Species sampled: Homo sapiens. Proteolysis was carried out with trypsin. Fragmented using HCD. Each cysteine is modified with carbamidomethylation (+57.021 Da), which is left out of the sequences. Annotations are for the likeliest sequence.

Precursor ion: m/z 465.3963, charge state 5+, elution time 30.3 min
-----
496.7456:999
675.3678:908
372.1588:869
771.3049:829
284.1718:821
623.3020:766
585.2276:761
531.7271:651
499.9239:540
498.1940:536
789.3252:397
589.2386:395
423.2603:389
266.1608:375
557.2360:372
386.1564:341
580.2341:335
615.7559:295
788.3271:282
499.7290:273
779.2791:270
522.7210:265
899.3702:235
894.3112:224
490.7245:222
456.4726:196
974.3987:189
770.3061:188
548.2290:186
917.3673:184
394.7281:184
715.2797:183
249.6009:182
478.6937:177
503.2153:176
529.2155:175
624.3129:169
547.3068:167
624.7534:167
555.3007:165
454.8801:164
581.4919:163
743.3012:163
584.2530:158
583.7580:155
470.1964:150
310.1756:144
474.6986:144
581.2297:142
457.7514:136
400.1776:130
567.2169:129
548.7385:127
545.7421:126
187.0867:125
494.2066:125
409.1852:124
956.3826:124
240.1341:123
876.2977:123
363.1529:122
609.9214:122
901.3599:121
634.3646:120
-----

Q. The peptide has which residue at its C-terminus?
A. Lysine, symbol K.

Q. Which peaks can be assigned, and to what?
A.
284.1718	y2 +HK
555.3007	y4 +RD
409.1852	y6++ +M(ox)D
474.6986	y7++ +M
503.2153	y8++ +G
531.7271	y9++ +G
589.2386	y10++ +D
624.7534	y11++ +A
789.3252	b6
917.3673	b7 +Q
974.3987	b8 +G
266.1608	y2-H2O
400.1776	y6-H2O++
494.2066	y8-H2O++
499.7290	y9-CH4SO++
522.7210	y9-H2O++
580.2341	y10-H2O++
615.7559	y11-H2O++
498.1940	b4-H2O
249.6009	b4-H2O++
585.2276	b5-H2O
771.3049	b6-H2O
386.1564	b6-H2O++
899.3702	b7-H2O
956.3826	b8-H2O
478.6937	b8-H2O++
529.2155	b9-H2O++
581.4919	precursor++++

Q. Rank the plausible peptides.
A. {"EDDRSWQGTADGGMM(ox)DRDHK": "85%", "EDDRSWQGTADGGM(ox)MDRDHK": "15%"}

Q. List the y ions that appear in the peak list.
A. y2, y4, y6, y7, y8, y9, y10 and y11.